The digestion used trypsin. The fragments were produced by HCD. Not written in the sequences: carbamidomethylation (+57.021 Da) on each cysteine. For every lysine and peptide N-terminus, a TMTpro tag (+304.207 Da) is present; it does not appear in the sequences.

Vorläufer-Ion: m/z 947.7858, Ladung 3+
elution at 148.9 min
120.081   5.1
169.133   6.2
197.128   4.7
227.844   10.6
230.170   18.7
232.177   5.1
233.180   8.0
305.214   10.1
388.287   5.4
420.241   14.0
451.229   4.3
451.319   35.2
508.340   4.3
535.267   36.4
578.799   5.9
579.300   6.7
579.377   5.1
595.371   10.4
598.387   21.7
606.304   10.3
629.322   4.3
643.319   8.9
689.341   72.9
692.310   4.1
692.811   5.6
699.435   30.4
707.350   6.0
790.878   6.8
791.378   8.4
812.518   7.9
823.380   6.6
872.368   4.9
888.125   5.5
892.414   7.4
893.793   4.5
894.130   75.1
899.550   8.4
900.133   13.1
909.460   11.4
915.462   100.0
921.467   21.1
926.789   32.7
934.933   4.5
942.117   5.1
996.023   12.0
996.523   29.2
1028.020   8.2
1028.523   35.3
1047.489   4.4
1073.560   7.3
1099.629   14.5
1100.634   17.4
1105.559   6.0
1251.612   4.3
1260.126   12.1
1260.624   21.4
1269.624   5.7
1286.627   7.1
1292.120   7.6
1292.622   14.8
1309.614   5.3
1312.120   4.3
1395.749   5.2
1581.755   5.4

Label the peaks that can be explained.
451.319 y1 +K, 598.387 y2 +F, 699.435 y3 +T, 812.518 y4 +I, 899.550 y5 +S, 1099.629 y7 +AE, 1028.020 y15 2+, 420.241 b1 +D, 535.267 b2 +D, 606.304 b3 +A, 692.310 b9 2+, 996.023 y15-CH4SO 2+, 689.341 b4-H3PO4, 578.799 b8-H3PO4 2+, 643.319 b9-H3PO4 2+, 942.117 prec-NH3 3+, 120.081 F immonium, 305.214 whole tag, 579.300 b8-H3PO4 2+ 13C, 692.811 b9 2+ 13C, 1100.634 y7 13C

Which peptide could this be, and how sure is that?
{"DDAT[Phospho]PVRDEPM[Oxidation]DAESITFK": 0.99}